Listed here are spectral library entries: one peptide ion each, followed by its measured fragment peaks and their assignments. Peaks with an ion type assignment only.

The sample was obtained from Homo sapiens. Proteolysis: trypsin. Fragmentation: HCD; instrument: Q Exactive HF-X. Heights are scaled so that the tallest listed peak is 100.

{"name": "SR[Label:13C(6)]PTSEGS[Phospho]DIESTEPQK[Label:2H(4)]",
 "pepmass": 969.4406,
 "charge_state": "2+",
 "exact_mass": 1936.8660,
 "mz": [226.119, 233.134, 250.161, 262.168, 279.195, 358.238, 359.222, 376.249, 448.260, 487.281, 505.293, 606.337, 664.336, 693.370, 790.378, 795.875, 822.421, 905.407, 920.452, 935.498, 960.440, 1003.378, 1018.487, 1050.529, 1116.464, 1147.532, 1176.573, 1234.568, 1245.502, 1314.527, 1335.615, 1415.568, 1464.656, 1544.622, 1562.636, 1590.749, 1688.720, 1689.750],
 "intensity": [10, 6, 6, 1, 1, 3, 1, 34, 1, 2, 2, 2, 4, 5, 3, 2, 2, 7, 100, 5, 5, 2, 2, 2, 2, 6, 1, 1, 2, 1, 2, 1, 22, 3, 8, 3, 2, 3],
 "ann": ["internal PQ", "b2-NH3", "b2", "y2-NH3", "y2", "y3-H2O", "y3-NH3", "y3", "b4", "y4-H2O", "y4", "y5", "b6", "y6", "b8-H3PO4", "y15-H3PO4^2+", "y7", "b9-H3PO4", "p-H3PO4^2+", "y8", "p-H2O^2+", "b9", "b10-H3PO4", "y9", "b10", "b11-H3PO4", "y11-H3PO4", "b12-H3PO4", "b11", "b12-H2O", "b13-H3PO4", "b13-H2O", "b14-H3PO4", "b14-H2O", "b14", "y15-H3PO4", "y15", "b16-H3PO4"]}
Match probability: 98%

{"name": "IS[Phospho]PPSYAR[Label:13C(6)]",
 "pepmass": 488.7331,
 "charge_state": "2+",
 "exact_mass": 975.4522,
 "mz": [281.089, 300.166, 348.693, 383.204, 415.240, 439.746, 502.272, 581.313, 582.301, 599.325, 696.378, 765.406],
 "intensity": [3, 7, 26, 4, 2, 12, 9, 4, 2, 100, 22, 6],
 "ann": ["b2", "y5^2+", "y6^2+", "y7-H3PO4^2+", "y3", "p-H3PO4^2+", "y4", "y5-H2O", "y5-NH3", "y5", "y6", "y7-H3PO4"]}
Match probability: 99%

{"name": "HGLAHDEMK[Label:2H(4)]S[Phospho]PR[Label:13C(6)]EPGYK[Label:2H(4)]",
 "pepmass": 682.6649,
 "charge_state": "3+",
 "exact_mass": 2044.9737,
 "mz": [290.161, 308.171, 314.201, 316.150, 380.671, 428.751, 463.262, 468.273, 512.256, 546.758, 579.298, 580.297, 594.839, 613.287, 617.968, 631.295, 650.007, 659.361, 740.872, 760.340, 785.400, 820.923, 856.494, 877.474, 891.383, 899.446, 905.981, 925.518, 1023.498],
 "intensity": [10, 13, 5, 3, 9, 22, 14, 15, 10, 5, 4, 12, 5, 31, 6, 9, 100, 5, 13, 6, 9, 12, 28, 5, 12, 8, 20, 19, 13],
 "ann": ["b3-H2O", "b3", "y2", "b6^2+", "b7^2+", "y7^2+", "y8-H3PO4^2+", "y4", "b9^2+", "b10-H3PO4^2+", "y5-H2O", "y5-NH3", "y10-H3PO4^2+", "b6-H2O", "y15^3+", "b6", "p-H3PO4^3+", "y11-H3PO4^2+", "b13-H3PO4^2+", "b7", "y13-H3PO4^2+", "y14-H3PO4^2+", "y7", "y15-H3PO4^2+", "b8", "b16-H3PO4^2+", "y16-H3PO4^2+", "y8-H3PO4", "b9"]}
Match probability: 99%